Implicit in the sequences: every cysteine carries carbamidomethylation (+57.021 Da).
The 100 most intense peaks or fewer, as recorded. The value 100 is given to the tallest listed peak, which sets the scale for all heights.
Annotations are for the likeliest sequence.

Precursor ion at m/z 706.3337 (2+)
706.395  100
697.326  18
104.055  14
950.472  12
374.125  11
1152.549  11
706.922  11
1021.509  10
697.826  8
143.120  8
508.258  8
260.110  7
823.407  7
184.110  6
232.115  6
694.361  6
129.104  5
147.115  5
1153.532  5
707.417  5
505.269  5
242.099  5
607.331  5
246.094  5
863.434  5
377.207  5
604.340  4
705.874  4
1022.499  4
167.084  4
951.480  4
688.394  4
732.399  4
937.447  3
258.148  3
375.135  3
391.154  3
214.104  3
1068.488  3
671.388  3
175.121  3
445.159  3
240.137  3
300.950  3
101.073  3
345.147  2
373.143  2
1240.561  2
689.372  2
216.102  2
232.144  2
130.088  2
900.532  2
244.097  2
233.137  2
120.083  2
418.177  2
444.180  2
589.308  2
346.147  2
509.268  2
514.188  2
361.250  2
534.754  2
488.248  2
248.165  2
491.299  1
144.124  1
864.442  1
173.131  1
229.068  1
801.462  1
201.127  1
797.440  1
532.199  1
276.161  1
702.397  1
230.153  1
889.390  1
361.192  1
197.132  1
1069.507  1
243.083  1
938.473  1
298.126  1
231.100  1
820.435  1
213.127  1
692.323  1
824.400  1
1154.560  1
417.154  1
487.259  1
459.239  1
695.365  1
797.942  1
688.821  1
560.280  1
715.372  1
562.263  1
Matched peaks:
101.073 → a1
104.055 → immonium M
129.104 → y1-H2O
130.088 → y1-NH3
147.115 → y1
231.100 → internal-TE
232.115 → a2
242.099 → b2-H2O
243.083 → b2-NH3
258.148 → y2-H2O
260.110 → b2
276.161 → y2
373.143 → b3-H2O
374.125 → b3-NH3
377.207 → y3
391.154 → b3
418.177 → internal-ASMQ
444.180 → b4-H2O
445.159 → b4-NH3
487.259 → y4-H2O
488.248 → y4-NH3
505.269 → y4
532.199 → b5-NH3
604.340 → y5
697.326 → p-H2O++
697.826 → p-H2O++ isotope
715.372 → y6-NH3
732.399 → y6
863.434 → y7
864.442 → y7 isotope
889.390 → b8-H2O
950.472 → y8
951.480 → y8 isotope
1021.509 → y9
1152.549 → y10
Hits: {"QMMASMQVQTEK": "99%"}
Calculated mass: 1410.6305 Da
Error: +15.8 ppm
Protein match: UPF0154 protein RAK27_05755 (RAK27_05755, A0AAW9JWY2)
Position in protein: 62-73
Species: Carnobacterium maltaromaticum
Measured neutral mass: 1410.653 Da
Residues whose order the peaks leave open: Q1-M2

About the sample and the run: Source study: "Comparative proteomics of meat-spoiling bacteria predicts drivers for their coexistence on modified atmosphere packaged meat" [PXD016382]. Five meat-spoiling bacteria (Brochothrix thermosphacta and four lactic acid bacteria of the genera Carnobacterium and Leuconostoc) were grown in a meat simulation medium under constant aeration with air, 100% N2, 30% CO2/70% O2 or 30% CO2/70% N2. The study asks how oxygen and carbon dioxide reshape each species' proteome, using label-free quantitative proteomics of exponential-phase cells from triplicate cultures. Enzyme: trypsin. Instrument = Q Exactive HF-X; fragmentation = HCD.